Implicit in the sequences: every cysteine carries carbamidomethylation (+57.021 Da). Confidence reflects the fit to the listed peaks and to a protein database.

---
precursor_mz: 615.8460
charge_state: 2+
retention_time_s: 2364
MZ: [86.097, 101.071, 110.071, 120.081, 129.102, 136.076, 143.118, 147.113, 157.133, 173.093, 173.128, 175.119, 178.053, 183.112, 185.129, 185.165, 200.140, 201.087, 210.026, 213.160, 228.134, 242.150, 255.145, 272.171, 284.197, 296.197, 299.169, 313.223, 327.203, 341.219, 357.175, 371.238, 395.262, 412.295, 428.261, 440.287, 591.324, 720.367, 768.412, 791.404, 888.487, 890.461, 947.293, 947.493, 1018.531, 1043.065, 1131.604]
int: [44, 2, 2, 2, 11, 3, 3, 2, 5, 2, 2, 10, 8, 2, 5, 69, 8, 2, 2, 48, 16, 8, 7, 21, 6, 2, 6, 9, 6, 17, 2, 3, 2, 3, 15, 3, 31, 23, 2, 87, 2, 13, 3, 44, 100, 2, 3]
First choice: VLAGVAEYGVPR
Probability: 99%
Mods: none | Molecular formula: C56H91N15O16 | Mass error: +0.5 ppm | Bond coverage: 10 of 11 | From protein: Uroporphyrinogen decarboxylase (hemE, A0A9R0NV03) | Residues: 242-253 | Order taken from the database: V1-L2
Assignments: imm L/I 86.10, imm Y 136.08, int LA-CO 157.13, int AE-CO 173.09, y1 175.12, int LA 185.13, a2 185.17, int AE 201.09, b2 213.16, int AGV 228.13, int LAG 242.15, y2-NH3 255.15, y2 272.17, b3 284.20, int AGVA 299.17, a4 313.22, b4 341.22, int GVAE 357.18, y3 371.24, a5 412.30, y4 428.26, b5 440.29, y5 591.32, y6 720.37, y7 791.40, y9 947.49, y10 1018.53

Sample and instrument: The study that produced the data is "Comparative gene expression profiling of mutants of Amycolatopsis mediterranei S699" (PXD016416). Sample species: Amycolatopsis mediterranei S699. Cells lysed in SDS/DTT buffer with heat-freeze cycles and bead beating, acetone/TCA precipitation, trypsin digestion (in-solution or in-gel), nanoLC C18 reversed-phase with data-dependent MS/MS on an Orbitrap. Experimental condition: material: cells. Protein digestion was performed with trypsin. Measurements were performed with Q Exactive as the instrument.